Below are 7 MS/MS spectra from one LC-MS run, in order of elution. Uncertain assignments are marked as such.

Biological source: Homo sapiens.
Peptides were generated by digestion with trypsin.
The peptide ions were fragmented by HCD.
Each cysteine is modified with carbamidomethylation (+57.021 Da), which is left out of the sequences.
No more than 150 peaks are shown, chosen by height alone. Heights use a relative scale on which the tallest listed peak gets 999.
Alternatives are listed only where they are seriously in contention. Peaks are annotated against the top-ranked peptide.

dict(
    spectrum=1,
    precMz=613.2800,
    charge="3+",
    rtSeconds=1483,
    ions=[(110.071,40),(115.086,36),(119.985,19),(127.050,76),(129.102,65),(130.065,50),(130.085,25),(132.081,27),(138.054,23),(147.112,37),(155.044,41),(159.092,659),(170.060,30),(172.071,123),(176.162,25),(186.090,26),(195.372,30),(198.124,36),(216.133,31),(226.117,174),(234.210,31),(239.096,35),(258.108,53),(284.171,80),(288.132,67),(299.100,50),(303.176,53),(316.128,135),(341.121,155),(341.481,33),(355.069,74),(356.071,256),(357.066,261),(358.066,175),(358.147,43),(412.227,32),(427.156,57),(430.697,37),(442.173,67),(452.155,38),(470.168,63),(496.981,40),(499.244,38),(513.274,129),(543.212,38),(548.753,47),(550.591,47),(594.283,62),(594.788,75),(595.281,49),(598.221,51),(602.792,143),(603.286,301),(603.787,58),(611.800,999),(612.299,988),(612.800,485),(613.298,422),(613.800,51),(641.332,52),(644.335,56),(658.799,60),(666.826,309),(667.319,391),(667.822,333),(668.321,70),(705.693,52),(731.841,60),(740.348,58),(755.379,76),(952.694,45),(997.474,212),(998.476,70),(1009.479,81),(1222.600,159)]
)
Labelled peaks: 159.092 imm(W), 667.319 y11-17^2, 667.822 y11-17^2 iso1, 666.826 y11-18^2, 603.286 y10-17^2, 997.474 y8, 226.117 QP internal, 1222.600 y10, 341.121 b3-17, 602.792 y10-18^2, 316.128 WE internal, 513.274 y4, 172.071 b2, 284.171 y2, 755.379 y6, 668.321 y11-17^2 iso2, 998.476 y8 iso1, 288.132 WE-28 internal, 129.102 y1-18, 470.168 b4-17, 731.841 y12-17^2, 603.787 y10-17^2 iso1, 740.348 y12^2, 258.108 EQ internal, 641.332 y5, 598.221 b5-17, 358.147 b3, 155.044 b2-17, 110.071 imm(H), 499.244 y8^2, 147.112 y1, 198.124 QP-28 internal, 412.227 y3, 130.085 y1-17
Interpretation: GNWEQPQNQNQTQHK via the M+1 peak
Match probability: 65%
Other contenders: GNWEQ(deam)PQNQNQTQHK (confidence 20%)
Measured neutral mass: 1836.818 Da (M+1 peak)

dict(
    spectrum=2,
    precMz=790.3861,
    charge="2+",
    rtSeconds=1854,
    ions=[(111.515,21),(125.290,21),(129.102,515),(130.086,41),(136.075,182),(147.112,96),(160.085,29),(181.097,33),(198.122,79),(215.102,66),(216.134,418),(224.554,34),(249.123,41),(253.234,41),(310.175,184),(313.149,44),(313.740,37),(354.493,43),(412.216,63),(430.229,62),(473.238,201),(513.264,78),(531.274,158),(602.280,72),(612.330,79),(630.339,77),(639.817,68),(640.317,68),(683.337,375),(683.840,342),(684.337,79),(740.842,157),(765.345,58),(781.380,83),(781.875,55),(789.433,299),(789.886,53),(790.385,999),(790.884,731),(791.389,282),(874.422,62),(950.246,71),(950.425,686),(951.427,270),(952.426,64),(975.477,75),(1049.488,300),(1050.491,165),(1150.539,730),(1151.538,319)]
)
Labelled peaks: 790.385 precursor^2, 790.884 precursor^2 iso1, 1150.539 y9, 950.425 y7, 129.102 y1-18, 216.134 SK internal, 683.337 y11^2, 683.840 y11^2 iso1, 1151.538 y9 iso1, 1049.488 y8, 791.389 precursor^2 iso2, 951.427 y7 iso1, 473.238 y3, 310.175 y2, 136.075 imm(Y), 1050.491 y8 iso1, 531.274 b5, 740.842 y12^2, 147.112 y1, 781.380 precursor-18^2, 198.122 SK-18 internal, 684.337 y11^2 iso2, 612.330 b6-18, 513.264 b5-18, 630.339 b6, 602.280 y4, 639.817 y10^2, 640.317 y10^2 iso1, 215.102 b2, 952.426 y7 iso2, 412.216 b4-18, 430.229 b4, 765.345 y5, 781.875 precursor-18^2 iso1, 130.086 y1-17
Interpretation: VDSKTVGQYEYYK
Match probability: 99%
Other contenders: none
Calculated monoisotopic mass: 1578.7566 Da; Measured neutral mass: 1578.758 Da

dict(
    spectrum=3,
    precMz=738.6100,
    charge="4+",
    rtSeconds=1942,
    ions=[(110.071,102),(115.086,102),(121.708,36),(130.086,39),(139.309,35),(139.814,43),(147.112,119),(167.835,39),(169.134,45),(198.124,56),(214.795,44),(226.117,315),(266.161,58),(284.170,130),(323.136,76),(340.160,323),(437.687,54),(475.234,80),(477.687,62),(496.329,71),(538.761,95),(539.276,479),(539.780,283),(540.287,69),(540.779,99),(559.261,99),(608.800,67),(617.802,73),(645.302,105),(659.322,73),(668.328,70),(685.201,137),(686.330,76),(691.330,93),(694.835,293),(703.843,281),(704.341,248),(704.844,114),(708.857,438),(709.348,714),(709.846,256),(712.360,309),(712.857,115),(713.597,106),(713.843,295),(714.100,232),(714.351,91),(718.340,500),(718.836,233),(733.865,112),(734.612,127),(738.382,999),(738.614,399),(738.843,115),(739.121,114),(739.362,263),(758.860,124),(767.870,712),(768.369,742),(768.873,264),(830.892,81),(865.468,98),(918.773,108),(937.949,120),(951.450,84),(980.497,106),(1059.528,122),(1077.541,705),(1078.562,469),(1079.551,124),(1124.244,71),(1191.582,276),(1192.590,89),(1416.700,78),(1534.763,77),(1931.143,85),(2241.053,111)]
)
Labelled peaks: 768.369 b15^2, 1077.541 y9, 539.276 y9^2, 708.857 y12^2, 738.614 precursor^4, 340.160 PQN internal, 226.117 PQ internal, 713.843 y26^4, 694.835 b14-18^2, 539.780 y9^2 iso1, 703.843 b14^2, 1191.582 y10, 768.873 b15^2 iso1, 704.341 b14^2 iso1, 714.100 y26^4 iso1, 284.170 y2, 1059.528 y9-18, 937.949 b18^2, 147.112 y1, 704.844 b14^2 iso2, 980.497 y8, 110.071 imm(H), 865.468 y7, 538.761 b10^2, 714.351 y26^4 iso2, 1192.590 y10 iso1, 951.450 y26^3, 1416.700 y12, 617.802 b12^2, 659.322 b13-18^2, 496.329 y4, 668.328 b13^2, 540.287 y9^2 iso2, 608.800 b12-18^2, 266.161 y2-18, 198.124 PQ-28 internal, 169.134 a2, 130.086 y1-17
Interpretation: VPGNFHVSTHSATAQ(deam)PQNPDMTHVIHK
Match probability: 40%
Other contenders: VPGNFHVSTHSATAQPQN(deam)PDMTHVIHK (confidence 25%); VPGNFHVSTHSATAQPQ(deam)NPDMTHVIHK (confidence 20%); VPGNFHVSTHSATAQPQNPDMTHVIHK via the M+1 peak (confidence 10%)
Measured neutral mass: 2950.411 Da

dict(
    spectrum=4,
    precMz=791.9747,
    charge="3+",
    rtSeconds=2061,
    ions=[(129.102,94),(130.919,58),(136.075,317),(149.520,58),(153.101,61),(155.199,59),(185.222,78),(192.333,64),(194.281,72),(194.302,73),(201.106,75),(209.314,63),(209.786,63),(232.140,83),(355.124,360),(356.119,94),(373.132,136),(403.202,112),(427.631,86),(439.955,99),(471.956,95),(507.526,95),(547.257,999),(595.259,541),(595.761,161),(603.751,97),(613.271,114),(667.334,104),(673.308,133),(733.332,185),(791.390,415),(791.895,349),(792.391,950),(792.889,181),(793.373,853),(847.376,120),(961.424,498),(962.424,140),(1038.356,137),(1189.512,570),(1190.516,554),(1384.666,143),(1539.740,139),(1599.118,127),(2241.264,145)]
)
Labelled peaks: 547.257 y6, 1189.512 y11, 1190.516 y11 iso1, 595.259 y11^2, 961.424 y9, 355.124 b3-18, 136.075 imm(Y), 733.332 y7, 595.761 y11^2 iso1, 962.424 y9 iso1, 1038.356 b10, 373.132 b3, 847.376 y8, 403.202 y4, 232.140 y2
Interpretation: EDQEGSGGDYM(ox)PMNNWGSGNGR
Match probability: 90%
Other contenders: none
Calculated monoisotopic mass: 2372.9022 Da; Measured neutral mass: 2372.902 Da

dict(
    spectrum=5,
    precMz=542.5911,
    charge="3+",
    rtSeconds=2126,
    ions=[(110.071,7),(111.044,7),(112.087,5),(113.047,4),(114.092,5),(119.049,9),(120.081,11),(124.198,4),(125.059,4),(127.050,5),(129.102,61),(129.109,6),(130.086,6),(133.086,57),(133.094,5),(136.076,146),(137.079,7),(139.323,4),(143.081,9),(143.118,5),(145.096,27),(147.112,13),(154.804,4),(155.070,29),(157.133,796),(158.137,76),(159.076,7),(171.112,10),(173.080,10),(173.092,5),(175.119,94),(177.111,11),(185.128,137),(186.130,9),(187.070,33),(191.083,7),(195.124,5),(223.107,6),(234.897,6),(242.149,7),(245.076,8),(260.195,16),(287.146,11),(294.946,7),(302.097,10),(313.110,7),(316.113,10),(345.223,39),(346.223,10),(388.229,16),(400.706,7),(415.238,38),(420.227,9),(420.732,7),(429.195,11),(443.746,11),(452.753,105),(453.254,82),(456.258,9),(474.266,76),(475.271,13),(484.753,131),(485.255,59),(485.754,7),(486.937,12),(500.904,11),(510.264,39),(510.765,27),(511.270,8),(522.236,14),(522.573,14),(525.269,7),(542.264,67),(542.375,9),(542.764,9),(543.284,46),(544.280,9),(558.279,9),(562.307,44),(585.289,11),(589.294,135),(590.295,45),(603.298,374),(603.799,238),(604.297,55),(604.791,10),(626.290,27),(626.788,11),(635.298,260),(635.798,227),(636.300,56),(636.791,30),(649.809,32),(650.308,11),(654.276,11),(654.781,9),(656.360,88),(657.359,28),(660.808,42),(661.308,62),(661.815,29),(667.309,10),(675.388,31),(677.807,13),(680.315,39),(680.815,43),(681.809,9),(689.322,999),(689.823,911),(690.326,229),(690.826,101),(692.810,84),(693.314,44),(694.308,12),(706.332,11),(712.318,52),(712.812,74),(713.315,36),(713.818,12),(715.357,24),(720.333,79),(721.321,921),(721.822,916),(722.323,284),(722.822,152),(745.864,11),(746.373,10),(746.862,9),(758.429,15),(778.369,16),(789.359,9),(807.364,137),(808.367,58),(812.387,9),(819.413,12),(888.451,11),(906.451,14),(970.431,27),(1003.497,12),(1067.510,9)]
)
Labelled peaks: 689.322 y12-64^2, 721.321 y12^2, 721.822 y12^2 iso1, 689.823 y12-64^2 iso1, 157.133 a2, 603.298 y10-64^2, 722.323 y12^2 iso2, 635.298 y10^2, 603.799 y10-64^2 iso1, 690.326 y12-64^2 iso2, 635.798 y10^2 iso1, 722.822 y12^2 iso3, 185.128 b2, 484.753 y7^2, 452.753 y7-64^2, 690.826 y12-64^2 iso3, 175.119 y1, 692.810 y11^2, 453.254 y7-64^2 iso1, 158.137 a2 iso1, 712.812 y12-17^2, 661.308 y11-64^2 iso1, 485.255 y7^2 iso1, 636.300 y10^2 iso2, 604.297 y10-64^2 iso2, 712.318 y12-18^2, 693.314 y11^2 iso1, 562.307 y4-17, 660.808 y11-64^2, 415.238 y3-17, 713.315 y12-17^2 iso1, 187.070 GE internal, 675.388 y5-17, 661.815 y11-64^2 iso2, 626.290 y10-18^2, 388.229 y6-64^2, 713.818 y12-17^2 iso2, 626.788 y10-18^2 iso1, 120.081 imm(F), 171.112 IG internal, 302.097 DGE internal, 186.130 b2 iso1, 420.227 y6^2, 245.076 ED internal, 485.754 y7^2 iso2, 420.732 y6^2 iso1, 242.149 b3, 159.076 GE-28 internal, 143.118 IG-28 internal, 112.087 imm(R-17)
Interpretation: AIGDGEDEM(ox)LFTRR
Match probability: 90%
Other contenders: none
Calculated monoisotopic mass: 1624.7515 Da; Measured neutral mass: 1624.751 Da

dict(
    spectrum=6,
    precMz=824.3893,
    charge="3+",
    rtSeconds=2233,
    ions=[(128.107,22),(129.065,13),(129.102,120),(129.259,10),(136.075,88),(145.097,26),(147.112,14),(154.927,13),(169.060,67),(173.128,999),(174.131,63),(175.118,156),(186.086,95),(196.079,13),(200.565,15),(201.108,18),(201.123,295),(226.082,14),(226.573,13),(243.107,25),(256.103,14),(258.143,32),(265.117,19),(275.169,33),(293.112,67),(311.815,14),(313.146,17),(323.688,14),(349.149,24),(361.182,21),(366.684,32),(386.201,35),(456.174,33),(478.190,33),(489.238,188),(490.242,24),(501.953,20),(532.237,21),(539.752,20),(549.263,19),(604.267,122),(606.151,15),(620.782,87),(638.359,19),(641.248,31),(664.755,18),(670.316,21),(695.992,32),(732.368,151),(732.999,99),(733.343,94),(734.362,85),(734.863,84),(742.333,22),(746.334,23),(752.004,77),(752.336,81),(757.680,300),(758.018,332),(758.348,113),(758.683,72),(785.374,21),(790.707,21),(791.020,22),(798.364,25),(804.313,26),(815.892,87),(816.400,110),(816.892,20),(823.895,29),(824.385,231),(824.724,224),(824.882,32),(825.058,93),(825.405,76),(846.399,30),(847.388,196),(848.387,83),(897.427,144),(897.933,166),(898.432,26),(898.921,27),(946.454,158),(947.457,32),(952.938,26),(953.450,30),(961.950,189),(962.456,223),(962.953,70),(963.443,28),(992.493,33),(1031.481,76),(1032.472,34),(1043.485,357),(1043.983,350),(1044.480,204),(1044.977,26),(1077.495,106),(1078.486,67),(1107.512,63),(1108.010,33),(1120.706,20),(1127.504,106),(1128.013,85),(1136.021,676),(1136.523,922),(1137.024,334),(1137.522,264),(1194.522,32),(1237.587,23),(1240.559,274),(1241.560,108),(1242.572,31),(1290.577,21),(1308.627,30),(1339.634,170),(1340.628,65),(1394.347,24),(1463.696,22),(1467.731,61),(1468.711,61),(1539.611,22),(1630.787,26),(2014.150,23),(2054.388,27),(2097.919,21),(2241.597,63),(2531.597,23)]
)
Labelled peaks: 173.128 a2, 1136.523 y18^2 iso1, 1136.021 y18^2, 1043.485 y16^2, 1043.983 y16^2 iso1, 1137.024 y18^2 iso2, 758.018 y18^3 iso1, 757.680 y18^3, 201.123 b2, 1240.559 y10, 1137.522 y18^2 iso3, 824.385 precursor^3, 824.724 precursor^3 iso1, 962.456 y15^2 iso1, 1044.480 y16^2 iso2, 847.388 y7, 961.950 y15^2, 489.238 y4, 1339.634 y11, 897.933 y14^2 iso1, 946.454 y8, 175.118 y1, 732.368 y6, 897.427 y14^2, 604.267 y5, 758.348 y18^3 iso2, 816.400 y13^2 iso1, 1241.560 y10 iso1, 1077.495 y9, 1127.504 y18-17^2, 186.086 GQ internal, 825.058 precursor^3 iso2, 136.075 imm(Y), 815.892 y13^2, 620.782 y10^2, 734.362 y12^2, 1128.013 y18-17^2 iso1, 734.863 y12^2 iso1, 848.387 y7 iso1, 758.683 y18^3 iso3, 962.953 y15^2 iso2, 293.112 YE internal, 1340.628 y11 iso1, 1107.512 y17^2, 174.131 a2 iso1, 1467.731 y12, 386.201 b4, 478.190 GQYE internal, 1108.010 y17^2 iso1, 456.174 YEY internal, 258.143 b3, 366.684 y6^2, 947.457 y8 iso1, 1242.572 y10 iso2, 898.432 y14^2 iso2, 952.938 y15-18^2, 1044.977 y16^2 iso3, 1630.787 y13, 490.242 y4 iso1, 349.149 GQY internal, 532.237 b5-17, 361.182 y3, 670.316 y11^2, 790.707 y19^3, 549.263 b5, 265.117 YE-28 internal
Interpretation: TVGQYEYYKVYMVDKDQADR
Match probability: 99%
Other contenders: none
Calculated monoisotopic mass: 2470.1475 Da; Measured neutral mass: 2470.146 Da

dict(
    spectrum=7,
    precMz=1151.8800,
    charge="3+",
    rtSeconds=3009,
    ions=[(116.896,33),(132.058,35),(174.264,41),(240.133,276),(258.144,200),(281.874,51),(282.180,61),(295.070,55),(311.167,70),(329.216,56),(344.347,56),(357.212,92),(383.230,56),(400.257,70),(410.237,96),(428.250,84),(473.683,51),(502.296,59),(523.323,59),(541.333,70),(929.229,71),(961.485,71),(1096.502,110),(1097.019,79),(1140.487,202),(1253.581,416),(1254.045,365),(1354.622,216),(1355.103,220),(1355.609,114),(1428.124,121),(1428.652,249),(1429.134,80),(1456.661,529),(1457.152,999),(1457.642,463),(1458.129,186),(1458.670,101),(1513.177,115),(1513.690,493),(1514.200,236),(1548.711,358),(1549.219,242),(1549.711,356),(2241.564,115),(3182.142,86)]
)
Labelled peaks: 1457.152 y26^2 iso1, 1456.661 y26^2, 1513.690 y27^2 iso1, 1457.642 y26^2 iso2, 1253.581 y11, 1548.711 y28^2, 1549.711 y28^2 iso2, 240.133 b3-18, 1549.219 y28^2 iso1, 1514.200 y27^2 iso2, 1354.622 y24^2, 1140.487 y10, 258.144 b3, 1428.124 y25^2, 1513.177 y27^2, 1096.502 y19^2, 410.237 b5-18, 357.212 b4, 428.250 b5, 541.333 b6, 400.257 a5, 523.323 b6-18, 329.216 a4
Interpretation: GSLVALGFSDGQEARPEEIGWLNGYNETTGER via the M+1 peak
Match probability: 90%
Other contenders: none
Calculated monoisotopic mass: 3451.6280 Da; Measured neutral mass: 3452.618 Da (M+1 peak)